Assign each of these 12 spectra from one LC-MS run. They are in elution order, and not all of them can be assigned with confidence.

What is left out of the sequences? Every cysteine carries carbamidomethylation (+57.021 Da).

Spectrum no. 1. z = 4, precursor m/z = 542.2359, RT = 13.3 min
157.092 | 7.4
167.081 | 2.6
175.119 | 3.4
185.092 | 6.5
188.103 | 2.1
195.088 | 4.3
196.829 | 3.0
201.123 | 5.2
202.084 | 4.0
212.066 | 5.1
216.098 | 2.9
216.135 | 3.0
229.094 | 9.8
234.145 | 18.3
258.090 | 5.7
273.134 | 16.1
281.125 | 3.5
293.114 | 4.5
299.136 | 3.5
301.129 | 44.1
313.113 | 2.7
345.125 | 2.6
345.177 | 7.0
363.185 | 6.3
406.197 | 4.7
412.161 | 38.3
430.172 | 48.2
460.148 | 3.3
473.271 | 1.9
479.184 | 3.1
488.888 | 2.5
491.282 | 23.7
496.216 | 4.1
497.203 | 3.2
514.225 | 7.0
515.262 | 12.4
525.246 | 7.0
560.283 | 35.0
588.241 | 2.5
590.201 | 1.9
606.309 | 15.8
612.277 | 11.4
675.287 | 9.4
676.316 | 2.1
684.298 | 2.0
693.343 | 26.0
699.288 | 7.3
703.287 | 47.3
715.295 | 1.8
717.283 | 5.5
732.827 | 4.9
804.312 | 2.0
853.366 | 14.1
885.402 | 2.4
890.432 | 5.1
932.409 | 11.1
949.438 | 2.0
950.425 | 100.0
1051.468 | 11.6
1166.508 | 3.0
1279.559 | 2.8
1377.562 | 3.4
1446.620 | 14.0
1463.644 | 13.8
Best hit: no reliable match
Several fragments fit a peptide of similar m/z: HYELCPSNNTPCSNKESK (4+), giving y2 at 234.145, b2 at 301.129, y3 at 363.185, b3 at 430.172, y4 at 491.282, b5 at 703.287, y8 at 949.438

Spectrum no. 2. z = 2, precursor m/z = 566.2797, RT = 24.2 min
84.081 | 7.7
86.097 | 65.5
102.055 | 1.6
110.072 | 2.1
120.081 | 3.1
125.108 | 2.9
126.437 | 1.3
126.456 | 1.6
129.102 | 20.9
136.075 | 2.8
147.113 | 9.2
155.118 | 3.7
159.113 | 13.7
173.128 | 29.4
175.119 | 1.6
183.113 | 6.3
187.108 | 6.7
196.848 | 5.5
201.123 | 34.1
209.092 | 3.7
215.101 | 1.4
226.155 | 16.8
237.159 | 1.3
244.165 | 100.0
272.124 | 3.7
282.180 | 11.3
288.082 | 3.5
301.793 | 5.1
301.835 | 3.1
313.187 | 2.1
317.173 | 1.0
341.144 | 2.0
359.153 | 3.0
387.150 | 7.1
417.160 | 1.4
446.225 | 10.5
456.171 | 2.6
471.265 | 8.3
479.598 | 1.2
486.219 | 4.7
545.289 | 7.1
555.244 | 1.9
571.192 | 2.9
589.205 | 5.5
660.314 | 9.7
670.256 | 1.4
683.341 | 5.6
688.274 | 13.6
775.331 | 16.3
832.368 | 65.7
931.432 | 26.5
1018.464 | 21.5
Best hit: unidentified

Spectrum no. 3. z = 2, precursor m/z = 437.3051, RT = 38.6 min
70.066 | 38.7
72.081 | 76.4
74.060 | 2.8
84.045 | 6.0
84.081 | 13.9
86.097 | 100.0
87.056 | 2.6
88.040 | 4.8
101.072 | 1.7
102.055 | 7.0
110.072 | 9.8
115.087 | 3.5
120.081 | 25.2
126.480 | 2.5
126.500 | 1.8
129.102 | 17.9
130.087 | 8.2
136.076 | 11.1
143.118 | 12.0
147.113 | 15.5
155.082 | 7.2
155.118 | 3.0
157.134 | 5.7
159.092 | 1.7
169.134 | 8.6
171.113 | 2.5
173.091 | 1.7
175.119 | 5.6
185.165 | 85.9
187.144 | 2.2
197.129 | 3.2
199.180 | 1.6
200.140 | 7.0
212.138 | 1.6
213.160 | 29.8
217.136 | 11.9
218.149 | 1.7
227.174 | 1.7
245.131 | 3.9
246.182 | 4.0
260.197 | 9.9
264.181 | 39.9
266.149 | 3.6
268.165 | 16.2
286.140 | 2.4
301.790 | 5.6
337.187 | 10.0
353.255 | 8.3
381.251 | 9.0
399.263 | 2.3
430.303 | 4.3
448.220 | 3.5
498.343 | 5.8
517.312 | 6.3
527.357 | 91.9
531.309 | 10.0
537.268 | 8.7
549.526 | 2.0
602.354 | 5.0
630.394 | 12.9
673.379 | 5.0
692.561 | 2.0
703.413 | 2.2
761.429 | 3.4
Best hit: unidentified

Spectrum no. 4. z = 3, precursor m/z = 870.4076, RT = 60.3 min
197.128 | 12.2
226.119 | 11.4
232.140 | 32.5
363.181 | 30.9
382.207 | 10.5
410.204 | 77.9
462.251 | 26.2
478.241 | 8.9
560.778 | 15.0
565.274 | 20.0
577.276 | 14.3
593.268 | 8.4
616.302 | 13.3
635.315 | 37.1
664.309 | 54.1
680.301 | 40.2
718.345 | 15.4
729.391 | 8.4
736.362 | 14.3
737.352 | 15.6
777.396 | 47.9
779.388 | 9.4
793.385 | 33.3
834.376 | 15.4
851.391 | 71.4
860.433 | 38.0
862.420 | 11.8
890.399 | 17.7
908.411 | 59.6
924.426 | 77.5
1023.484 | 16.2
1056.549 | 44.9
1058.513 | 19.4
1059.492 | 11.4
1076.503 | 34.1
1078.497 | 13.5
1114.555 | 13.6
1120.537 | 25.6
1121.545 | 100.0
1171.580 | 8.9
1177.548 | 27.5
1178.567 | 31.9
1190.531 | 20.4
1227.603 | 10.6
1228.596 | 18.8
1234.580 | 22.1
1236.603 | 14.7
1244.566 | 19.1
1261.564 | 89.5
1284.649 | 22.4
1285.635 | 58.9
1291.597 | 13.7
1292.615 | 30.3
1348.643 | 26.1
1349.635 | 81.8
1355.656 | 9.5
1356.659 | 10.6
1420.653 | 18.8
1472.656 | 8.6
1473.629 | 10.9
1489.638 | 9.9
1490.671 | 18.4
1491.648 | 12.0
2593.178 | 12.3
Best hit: unassigned

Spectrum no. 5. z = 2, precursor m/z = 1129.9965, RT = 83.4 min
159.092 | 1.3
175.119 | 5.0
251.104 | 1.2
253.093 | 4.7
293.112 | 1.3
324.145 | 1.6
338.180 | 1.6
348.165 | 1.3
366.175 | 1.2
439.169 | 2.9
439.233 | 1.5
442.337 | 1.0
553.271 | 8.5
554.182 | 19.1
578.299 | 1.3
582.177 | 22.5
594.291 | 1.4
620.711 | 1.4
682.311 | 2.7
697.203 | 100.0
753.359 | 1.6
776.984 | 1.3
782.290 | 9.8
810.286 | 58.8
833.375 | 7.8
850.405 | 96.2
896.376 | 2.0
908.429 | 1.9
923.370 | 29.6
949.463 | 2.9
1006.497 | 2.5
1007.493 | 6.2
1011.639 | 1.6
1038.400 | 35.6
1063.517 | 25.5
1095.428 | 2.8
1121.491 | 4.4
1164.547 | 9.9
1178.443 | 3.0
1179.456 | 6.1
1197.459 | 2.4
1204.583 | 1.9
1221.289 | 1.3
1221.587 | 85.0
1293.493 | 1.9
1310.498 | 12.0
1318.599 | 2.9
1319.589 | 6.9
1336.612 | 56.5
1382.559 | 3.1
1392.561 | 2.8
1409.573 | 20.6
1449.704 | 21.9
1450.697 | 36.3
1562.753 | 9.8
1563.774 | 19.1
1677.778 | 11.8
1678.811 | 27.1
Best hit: not identified

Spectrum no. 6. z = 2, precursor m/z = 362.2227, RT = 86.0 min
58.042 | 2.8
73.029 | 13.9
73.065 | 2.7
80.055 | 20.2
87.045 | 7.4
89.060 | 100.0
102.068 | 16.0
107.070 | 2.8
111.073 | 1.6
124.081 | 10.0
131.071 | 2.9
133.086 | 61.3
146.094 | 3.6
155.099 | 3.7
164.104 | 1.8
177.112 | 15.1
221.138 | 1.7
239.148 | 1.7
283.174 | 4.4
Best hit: no reliable match

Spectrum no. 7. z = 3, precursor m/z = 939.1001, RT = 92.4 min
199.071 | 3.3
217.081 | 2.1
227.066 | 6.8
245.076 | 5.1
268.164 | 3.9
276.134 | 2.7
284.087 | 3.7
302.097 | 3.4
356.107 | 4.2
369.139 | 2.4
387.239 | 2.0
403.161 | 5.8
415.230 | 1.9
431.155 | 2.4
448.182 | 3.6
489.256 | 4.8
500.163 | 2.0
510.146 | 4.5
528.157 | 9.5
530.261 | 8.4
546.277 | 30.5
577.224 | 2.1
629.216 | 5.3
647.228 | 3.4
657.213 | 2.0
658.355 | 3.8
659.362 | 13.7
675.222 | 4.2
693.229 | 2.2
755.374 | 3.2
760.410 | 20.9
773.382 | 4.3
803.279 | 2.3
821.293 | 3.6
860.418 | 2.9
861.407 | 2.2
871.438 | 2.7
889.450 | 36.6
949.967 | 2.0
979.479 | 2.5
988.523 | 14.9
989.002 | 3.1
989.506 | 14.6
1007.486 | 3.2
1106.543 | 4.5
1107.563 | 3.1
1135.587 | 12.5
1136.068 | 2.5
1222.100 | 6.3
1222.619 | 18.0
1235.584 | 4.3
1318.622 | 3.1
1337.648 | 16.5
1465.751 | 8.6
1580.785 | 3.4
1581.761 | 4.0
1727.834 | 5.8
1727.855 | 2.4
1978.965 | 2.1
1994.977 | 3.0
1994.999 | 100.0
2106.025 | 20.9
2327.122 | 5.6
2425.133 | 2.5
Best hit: unassigned

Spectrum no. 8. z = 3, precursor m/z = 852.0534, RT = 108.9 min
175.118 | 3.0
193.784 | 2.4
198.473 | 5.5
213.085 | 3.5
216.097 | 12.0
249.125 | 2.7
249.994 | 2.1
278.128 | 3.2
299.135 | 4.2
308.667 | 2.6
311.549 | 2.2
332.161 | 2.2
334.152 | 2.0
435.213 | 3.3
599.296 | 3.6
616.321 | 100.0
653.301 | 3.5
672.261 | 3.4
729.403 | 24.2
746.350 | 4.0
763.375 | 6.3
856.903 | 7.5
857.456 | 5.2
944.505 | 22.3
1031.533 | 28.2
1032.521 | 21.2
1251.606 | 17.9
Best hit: no confident match

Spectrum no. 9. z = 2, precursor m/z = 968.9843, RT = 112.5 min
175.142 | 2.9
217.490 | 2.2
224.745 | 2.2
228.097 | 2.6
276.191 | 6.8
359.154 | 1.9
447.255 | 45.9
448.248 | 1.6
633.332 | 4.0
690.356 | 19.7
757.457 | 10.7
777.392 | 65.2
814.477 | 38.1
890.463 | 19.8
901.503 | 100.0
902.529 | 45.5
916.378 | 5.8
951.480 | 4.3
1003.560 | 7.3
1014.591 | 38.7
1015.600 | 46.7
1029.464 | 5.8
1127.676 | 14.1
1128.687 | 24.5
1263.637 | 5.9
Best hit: unassigned

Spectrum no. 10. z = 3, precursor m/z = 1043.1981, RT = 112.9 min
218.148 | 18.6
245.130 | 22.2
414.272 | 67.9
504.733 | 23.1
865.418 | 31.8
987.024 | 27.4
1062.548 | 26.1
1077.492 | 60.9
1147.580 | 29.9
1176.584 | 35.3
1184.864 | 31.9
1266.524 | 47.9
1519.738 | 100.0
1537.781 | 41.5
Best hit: not identified

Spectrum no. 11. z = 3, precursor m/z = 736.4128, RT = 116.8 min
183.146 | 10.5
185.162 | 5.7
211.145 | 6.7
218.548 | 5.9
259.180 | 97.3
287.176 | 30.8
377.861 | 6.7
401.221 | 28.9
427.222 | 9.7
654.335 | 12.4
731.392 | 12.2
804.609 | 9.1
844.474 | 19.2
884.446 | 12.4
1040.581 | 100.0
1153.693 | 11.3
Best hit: no peptide assigned

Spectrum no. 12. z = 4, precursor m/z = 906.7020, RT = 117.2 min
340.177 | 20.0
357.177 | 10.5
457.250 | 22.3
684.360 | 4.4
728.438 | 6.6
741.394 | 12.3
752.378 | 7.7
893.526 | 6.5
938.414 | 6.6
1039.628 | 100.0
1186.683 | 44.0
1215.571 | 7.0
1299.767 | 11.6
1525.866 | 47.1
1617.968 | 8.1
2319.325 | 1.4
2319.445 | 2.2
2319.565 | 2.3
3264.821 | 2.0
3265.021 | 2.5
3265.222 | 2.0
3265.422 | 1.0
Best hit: unknown

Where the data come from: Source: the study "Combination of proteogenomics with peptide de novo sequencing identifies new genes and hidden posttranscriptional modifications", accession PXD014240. In terms of species, the sample is from Sordaria macrospora. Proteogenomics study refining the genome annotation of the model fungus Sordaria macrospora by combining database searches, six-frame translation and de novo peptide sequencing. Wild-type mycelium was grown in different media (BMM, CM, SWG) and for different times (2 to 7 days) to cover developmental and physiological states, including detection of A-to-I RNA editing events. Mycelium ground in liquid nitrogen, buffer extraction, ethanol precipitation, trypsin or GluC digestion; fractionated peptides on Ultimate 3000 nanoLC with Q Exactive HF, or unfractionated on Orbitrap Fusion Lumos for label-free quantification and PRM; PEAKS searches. The protein sample was treated with trypsin for digestion.